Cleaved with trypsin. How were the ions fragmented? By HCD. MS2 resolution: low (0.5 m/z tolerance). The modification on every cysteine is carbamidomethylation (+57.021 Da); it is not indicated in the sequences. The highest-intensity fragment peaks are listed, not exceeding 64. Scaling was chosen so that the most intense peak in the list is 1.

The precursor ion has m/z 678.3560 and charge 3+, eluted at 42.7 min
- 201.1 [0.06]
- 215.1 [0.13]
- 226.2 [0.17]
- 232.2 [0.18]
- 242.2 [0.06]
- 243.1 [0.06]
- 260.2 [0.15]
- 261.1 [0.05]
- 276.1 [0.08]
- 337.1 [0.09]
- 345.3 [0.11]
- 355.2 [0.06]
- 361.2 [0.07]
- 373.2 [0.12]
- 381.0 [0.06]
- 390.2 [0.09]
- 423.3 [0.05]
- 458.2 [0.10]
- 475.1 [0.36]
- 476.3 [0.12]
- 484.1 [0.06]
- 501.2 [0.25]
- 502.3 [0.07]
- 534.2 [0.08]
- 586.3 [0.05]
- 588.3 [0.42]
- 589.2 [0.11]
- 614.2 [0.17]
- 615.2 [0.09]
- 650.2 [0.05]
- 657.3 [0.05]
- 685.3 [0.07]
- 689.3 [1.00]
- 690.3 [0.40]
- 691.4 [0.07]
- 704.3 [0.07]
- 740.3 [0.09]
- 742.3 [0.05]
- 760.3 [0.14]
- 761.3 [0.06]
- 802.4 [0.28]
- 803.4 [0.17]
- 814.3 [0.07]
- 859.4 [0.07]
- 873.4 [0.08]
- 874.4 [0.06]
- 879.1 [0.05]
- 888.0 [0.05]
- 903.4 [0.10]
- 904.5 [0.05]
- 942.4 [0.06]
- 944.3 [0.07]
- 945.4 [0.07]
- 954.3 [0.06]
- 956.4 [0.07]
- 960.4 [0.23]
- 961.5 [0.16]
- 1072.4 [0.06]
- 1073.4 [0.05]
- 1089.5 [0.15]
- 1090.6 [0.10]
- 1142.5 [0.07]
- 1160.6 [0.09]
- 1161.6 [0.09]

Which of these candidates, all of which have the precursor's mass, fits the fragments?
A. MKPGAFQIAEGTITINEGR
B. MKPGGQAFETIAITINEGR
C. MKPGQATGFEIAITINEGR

Final answer: A, MKPGAFQIAEGTITINEGR. For the b and y ions, the match counts are 18 for A, 10 for B and 10 for C.

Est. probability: 0.99
Fragment annotation:
215.1	y2-NH3
232.2	y2 or a2
242.2	b2-H2O
260.2	b2
345.3	y6++
361.2	y3
458.2	y4-NH3
475.1	y4
476.3	y4 13C
588.3	y5
589.2	y5 13C
614.2	b6-H2O
689.3	y6
690.3	y6 13C
742.3	b7-H2O
760.3	b7
761.3	b7 13C
802.4	y7
803.4	y7 13C
873.4	b8
903.4	y8
904.5	y8 13C
944.3	b9
960.4	y9
961.5	y9 13C
1072.4	y10-NH3
1089.5	y10
1090.6	y10 13C
1142.5	y11-H2O
1160.6	y11